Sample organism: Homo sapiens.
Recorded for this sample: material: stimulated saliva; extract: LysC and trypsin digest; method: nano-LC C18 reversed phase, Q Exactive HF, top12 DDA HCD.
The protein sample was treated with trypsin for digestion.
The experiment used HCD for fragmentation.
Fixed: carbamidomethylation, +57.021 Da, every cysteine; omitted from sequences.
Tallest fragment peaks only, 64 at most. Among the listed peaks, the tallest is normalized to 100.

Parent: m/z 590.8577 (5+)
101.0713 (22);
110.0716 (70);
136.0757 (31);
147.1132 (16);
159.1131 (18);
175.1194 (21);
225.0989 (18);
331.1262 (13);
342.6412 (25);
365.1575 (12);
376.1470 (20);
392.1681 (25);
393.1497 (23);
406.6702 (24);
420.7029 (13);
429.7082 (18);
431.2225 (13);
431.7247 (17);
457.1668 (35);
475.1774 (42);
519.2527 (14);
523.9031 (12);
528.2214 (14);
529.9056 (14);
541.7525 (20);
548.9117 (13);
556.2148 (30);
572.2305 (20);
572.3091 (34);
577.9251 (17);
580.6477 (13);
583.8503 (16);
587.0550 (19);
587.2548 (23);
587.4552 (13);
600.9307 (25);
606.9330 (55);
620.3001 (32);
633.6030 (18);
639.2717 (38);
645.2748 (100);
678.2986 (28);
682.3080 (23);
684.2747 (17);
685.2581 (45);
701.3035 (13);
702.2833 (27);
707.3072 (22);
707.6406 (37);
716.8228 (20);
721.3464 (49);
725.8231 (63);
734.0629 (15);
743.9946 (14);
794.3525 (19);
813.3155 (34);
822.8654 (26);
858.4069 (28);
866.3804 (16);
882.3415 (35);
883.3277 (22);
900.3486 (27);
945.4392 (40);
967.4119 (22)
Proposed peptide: QGSHYEQSVDSSGHSGSHHSHTTSQER selected as M+1
Confidence in the match: highly likely, 90%
Chemical formula: C117H173N43O48 | Matched intensity: 71% | Cleavages seen: 17 of 26 | Observed mass: 2949.252 Da (M+1 peak) | Residues the ladder does not order: Q1-E6, G16-H18, S24-E26
Annotation:
175.1194 y1
519.2527 y4
620.3001 y5
721.3464 y6
858.4069 y7
429.7082 y7(2+)
945.4392 y8
541.7525 y9(2+)
682.3080 y12(2+)
725.8231 y13(2+)
794.3525 y14(2+)
529.9056 y14(3+)
822.8654 y15(2+)
548.9117 y15(3+)
866.3804 y16(2+)
577.9251 y16(3+)
606.9330 y17(3+)
967.4119 y18(2+)
645.2748 y18(3+)
678.2986 y19(3+)
707.3072 y20(3+)
702.2833 b6
420.7029 y7-H2O(2+)
716.8228 y13-H2O(2+)
392.1681 b4-H2O
393.1497 b4-NH3
556.2148 b5-NH3
684.2747 b6-H2O
685.2581 b6-NH3
342.6412 b6-H2O(2+)
813.3155 b7-NH3
406.6702 b7-H2O(2+)
900.3486 b8-NH3
101.0713 a1
587.0550 precursor-H2O(5+)
587.2548 precursor-NH3(5+)
225.0989 internal-SH
110.0716 Imm-H
136.0757 Imm-Y
587.4552 precursor-NH3(5+) M+1
707.6406 y20(3+) M+1